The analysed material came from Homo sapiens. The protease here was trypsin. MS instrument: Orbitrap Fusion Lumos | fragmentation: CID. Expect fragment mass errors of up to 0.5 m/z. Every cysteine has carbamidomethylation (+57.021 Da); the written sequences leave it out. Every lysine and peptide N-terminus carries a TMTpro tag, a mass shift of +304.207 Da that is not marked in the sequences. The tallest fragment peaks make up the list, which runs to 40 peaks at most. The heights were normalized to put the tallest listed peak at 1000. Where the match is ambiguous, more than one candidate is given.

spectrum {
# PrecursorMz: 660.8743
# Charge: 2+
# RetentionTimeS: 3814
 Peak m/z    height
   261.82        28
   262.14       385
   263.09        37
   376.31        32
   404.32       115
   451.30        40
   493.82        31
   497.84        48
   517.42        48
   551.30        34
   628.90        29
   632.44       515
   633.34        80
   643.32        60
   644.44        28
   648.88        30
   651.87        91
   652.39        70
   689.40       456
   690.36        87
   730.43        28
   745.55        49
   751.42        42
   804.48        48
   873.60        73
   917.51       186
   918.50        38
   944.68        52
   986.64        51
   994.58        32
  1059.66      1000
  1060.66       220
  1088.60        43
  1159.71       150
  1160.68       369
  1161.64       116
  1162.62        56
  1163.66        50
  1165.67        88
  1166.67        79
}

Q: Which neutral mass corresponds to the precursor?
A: Applying (m/z − 1.00728) × 2 yields 1319.734 Da.

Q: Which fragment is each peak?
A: y_2 +SR (262.14), y_6 (689.40), y_7 +D (804.48), y_8 +L (917.51), b_1 +V (404.32), b_2 +L (517.42), b_3 +D (632.44), b_4 +L (745.55), b_5 +Q (873.60), b_6 +A (944.68), b_7 +D (1059.66), a_1 (376.31), precursor-H2O++ (651.87), b_3 iso1 (633.34), y_6 iso1 (690.36), y_8 iso1 (918.50), b_7 iso1 (1060.66)

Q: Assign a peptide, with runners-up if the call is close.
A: VLDLQADSR
How sure: 0.99
Not ruled out: -